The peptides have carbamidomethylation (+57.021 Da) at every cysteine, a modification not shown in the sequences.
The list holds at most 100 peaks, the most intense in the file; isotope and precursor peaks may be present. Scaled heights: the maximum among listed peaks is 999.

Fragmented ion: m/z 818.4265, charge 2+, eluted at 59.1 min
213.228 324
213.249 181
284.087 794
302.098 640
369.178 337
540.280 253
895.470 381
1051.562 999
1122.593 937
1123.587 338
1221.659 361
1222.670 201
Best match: EGDIVAGVVQQGPNPR (0.90)
PTMs: none
Chemical formula: C69H114N22O24
Precursor mass error: +0.5 ppm
Share of listed intensity explained: 85%
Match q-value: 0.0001
From protein: Transcription termination/antitermination protein NusA (nusA, A0A147EXU5)
Location: 115-130
Fragment ions: 1051.56 y(10) | 1122.59 y(11) | 284.09 b(3)-18 | 302.10 b(3) | 895.47 y(8) | 1221.66 y(12) | 1123.59 y(11) M+1 | 540.28 y(5) | 1222.67 y(12) M+1

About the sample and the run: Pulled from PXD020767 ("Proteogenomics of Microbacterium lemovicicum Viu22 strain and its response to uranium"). The origin of the sample is Microbacterium sp. LEw-1055. Shotgun proteomics of the bacterium Microbacterium lemovicicum Viu22 exposed to 10 µM uranyl nitrate versus an untreated control, sampled at 30 min, 4 h and 24 h. Proteins were identified against a database derived from the strain's complete genome. Cleaved with trypsin. Measurements were performed with Q Exactive HF as the instrument.